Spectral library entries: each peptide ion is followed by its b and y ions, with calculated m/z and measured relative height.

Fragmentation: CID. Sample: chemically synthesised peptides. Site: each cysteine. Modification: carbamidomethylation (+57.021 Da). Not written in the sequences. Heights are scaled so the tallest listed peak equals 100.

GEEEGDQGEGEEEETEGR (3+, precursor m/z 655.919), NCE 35
```
611.247[100.0%] <y11 2+>
591.273[66.3%] <y5>
761.300[62.9%] <y14 2+>
745.263[44.9%] <b7>
462.231[43.8%] <y4>
617.205[42.7%] <b6>
675.276[40.5%] <y12 2+>
445.157[32.6%] <b4>
931.328[32.6%] <b9>
518.215[28.1%] <y9 2+>
582.736[24.7%] <y10 2+>
720.316[24.7%] <y6>
361.183[22.5%] <y3>
316.114[20.2%] <b3>
825.822[18.0%] <y15 2+>
732.790[16.9%] <y13 2+>
849.358[15.7%] <y7>
802.285[14.6%] <b8>
1117.392[13.5%] <b11>
232.140[12.4%] <y2>
502.178[12.4%] <b5>
425.183[11.2%] <y7 2+>
988.349[7.9%] <b10>
360.662[6.7%] <y6 2+>
954.864[5.6%] <y17 2+>
187.071[4.5%] <b2>
296.140[4.5%] <y5 2+>
489.704[4.5%] <y8 2+>
890.343[4.5%] <y16 2+>
978.401[4.5%] <y8>
1035.422[4.5%] <y9>
231.619[3.4%] <y4 2+>
1164.465[3.4%] <y10>
1246.434[3.4%] <b12>
1375.477[2.2%] <b13>
```

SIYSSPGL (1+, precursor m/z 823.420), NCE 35
```
286.176[100.0%] <y3>
538.251[82.5%] <b5>
623.304[55.0%] <y6>
373.208[35.0%] <y4>
364.187[30.0%] <b3>
460.240[22.5%] <y5>
692.325[17.5%] <b7>
635.304[10.0%] <b6>
```

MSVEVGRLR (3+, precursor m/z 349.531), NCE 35
```
458.272[100.0%] <y8 2+>
414.756[34.0%] <y7 2+>
365.222[5.0%] <y6 2+>
219.080[4.0%] <b2>
300.701[3.0%] <y5 2+>
175.119[1.0%] <y1>
444.304[1.0%] <y3>
```

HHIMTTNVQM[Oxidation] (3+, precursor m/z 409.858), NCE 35
```
531.761[100.0%] <b9 2+>
467.732[62.0%] <b8 2+>
608.271[44.0%] <y5>
166.053[43.0%] <y1>
721.345[14.0%] <b6>
388.209[13.0%] <b3>
418.198[13.0%] <b7 2+>
294.112[7.0%] <y2>
393.180[7.0%] <y3>
361.176[4.0%] <b6 2+>
519.250[3.0%] <b4>
835.388[3.0%] <b7>
260.128[2.0%] <b4 2+>
310.652[2.0%] <b5 2+>
620.297[1.0%] <b5>
934.456[1.0%] <b8>
```

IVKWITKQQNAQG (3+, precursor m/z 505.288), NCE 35
```
655.883[100.0%] <b11 2+>
719.912[70.9%] <b12 2+>
494.265[58.3%] <y9 2+>
437.723[41.7%] <y8 2+>
620.364[27.1%] <b10 2+>
651.352[27.1%] <y11 2+>
499.313[25.0%] <b8 2+>
563.343[22.9%] <b9 2+>
640.418[12.5%] <b5>
204.098[10.4%] <y2>
213.160[10.4%] <b2>
371.237[8.3%] <b6 2+>
275.135[6.2%] <y3>
341.255[6.2%] <b3>
435.284[6.2%] <b7 2+>
320.713[4.2%] <b5 2+>
389.178[4.2%] <y4>
517.237[4.2%] <y5>
587.304[4.2%] <y10 2+>
700.886[4.2%] <y12 2+>
741.466[4.2%] <b6>
```

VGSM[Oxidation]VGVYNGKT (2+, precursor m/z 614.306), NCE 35
```
582.288[100.0%] <y5>
738.378[47.7%] <y7>
490.233[38.5%] <b5>
646.323[33.8%] <b7>
536.261[29.2%] <y10 2+>
809.386[24.6%] <b8>
391.165[20.0%] <b4>
564.771[20.0%] <y11 2+>
837.446[18.5%] <y8>
547.254[16.9%] <b6>
419.225[13.8%] <y4>
554.776[13.8%] <b11 2+>
305.182[9.2%] <y3>
681.357[9.2%] <y6>
492.745[7.7%] <y9 2+>
923.429[6.2%] <b9>
244.129[4.6%] <b3>
980.451[4.6%] <b10>
248.160[3.1%] <y2>
369.693[3.1%] <y7 2+>
1071.514[1.5%] <y10>
```